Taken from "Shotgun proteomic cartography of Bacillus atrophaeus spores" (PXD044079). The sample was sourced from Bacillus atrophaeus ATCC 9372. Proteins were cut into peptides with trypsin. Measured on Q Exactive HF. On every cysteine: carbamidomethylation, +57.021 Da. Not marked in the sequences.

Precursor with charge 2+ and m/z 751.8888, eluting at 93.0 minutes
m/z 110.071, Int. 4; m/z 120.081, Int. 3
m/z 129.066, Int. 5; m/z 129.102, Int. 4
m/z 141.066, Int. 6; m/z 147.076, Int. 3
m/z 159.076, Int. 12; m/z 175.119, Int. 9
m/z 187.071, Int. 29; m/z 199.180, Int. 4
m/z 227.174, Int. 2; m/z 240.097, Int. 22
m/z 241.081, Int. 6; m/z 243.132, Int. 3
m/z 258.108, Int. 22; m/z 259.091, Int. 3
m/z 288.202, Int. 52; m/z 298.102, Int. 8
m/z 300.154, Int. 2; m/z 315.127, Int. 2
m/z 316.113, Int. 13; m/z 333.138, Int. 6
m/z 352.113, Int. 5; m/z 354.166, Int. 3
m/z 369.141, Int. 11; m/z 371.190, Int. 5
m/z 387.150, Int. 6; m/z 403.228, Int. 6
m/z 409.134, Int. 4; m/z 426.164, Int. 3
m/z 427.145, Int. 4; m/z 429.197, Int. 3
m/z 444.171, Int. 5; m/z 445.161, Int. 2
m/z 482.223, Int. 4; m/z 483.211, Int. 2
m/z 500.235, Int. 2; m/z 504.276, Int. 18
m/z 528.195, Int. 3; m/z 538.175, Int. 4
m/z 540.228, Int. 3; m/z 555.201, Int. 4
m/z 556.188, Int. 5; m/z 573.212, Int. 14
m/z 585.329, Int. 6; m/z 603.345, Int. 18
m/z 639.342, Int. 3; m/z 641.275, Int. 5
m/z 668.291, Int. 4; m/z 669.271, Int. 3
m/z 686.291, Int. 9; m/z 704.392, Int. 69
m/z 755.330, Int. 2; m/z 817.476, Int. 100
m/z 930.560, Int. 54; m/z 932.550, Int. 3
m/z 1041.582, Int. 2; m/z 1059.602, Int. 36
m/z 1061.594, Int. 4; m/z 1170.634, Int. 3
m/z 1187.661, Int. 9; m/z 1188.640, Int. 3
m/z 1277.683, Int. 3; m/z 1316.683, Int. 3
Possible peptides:
1. GEEQEIITVTDLR (99%)
Calculated monoisotopic mass: 1501.7624 Da | Bond coverage: 11 of 12 | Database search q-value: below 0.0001 | Observed mass: 1501.763 Da | Order not shown by the fragments: G1-E2
Identified fragments: [(175.119, "y1"), (288.202, "y2"), (403.228, "y3"), (504.276, "y4"), (603.345, "y5"), (704.392, "y6"), (817.476, "y7"), (930.560, "y8"), (1059.602, "y9"), (1187.661, "y10"), (187.071, "b2"), (316.113, "b3"), (444.171, "b4"), (573.212, "b5"), (686.291, "b6"), (585.329, "y5-H2O"), (1041.582, "y9-H2O"), (1170.634, "y10-NH3"), (298.102, "b3-H2O"), (426.164, "b4-H2O"), (427.145, "b4-NH3"), (555.201, "b5-H2O"), (556.188, "b5-NH3"), (668.291, "b6-H2O"), (669.271, "b6-NH3"), (159.076, "a2"), (199.180, "internal II-CO"), (227.174, "internal II"), (240.097, "internal EQ-H2O"), (241.081, "internal EE-H2O"), (243.132, "internal EI"), (258.108, "internal EQ"), (259.091, "internal EE"), (369.141, "internal EEQ-H2O"), (371.190, "internal QEI"), (387.150, "internal EEQ"), (500.235, "internal EQEI")]